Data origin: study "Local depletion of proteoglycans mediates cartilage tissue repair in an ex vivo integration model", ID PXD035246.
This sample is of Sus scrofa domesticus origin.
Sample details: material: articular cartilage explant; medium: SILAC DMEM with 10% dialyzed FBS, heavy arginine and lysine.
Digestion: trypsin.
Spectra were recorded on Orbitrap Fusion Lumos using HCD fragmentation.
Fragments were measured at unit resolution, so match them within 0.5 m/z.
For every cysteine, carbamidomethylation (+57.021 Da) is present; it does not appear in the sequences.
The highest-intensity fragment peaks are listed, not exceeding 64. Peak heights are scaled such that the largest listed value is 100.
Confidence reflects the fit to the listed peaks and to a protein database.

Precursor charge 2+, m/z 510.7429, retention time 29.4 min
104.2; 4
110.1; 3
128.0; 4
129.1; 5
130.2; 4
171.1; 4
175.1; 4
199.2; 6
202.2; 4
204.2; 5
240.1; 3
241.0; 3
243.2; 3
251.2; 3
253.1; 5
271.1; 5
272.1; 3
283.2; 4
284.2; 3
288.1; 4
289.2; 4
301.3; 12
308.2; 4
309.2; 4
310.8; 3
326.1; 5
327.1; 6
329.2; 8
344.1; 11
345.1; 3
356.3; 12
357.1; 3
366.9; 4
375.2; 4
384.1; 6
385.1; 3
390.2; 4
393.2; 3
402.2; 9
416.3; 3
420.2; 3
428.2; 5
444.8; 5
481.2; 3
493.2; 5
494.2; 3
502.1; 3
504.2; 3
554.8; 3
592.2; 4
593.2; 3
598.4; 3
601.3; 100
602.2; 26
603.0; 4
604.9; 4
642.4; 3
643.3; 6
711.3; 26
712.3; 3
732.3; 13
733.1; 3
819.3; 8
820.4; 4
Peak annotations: y1 at 175.1, b3 at 202.2, y2 at 288.1, y5++ at 301.3, y3 at 375.2, b5-H2O at 402.2, b5 at 420.2, y4 at 504.2, y5 at 601.3, y5 isotope at 602.2, y6 at 732.3, y6 isotope at 733.1, y7 at 819.3, y7 isotope at 820.4
Rank 1: GGSSMPESLR
Est. probability: 99%
Alternative assignments: none
Modifications: none; Theoretical neutral mass: 1019.4706 Da; Source protein: UDP-glucose 4-epimerase (GALE, A0A8D0R6C2); Protein positions: 41-50; Taxon: Sus scrofa; Neutral mass: 1019.471 Da; Order not shown by the fragments: G1-S3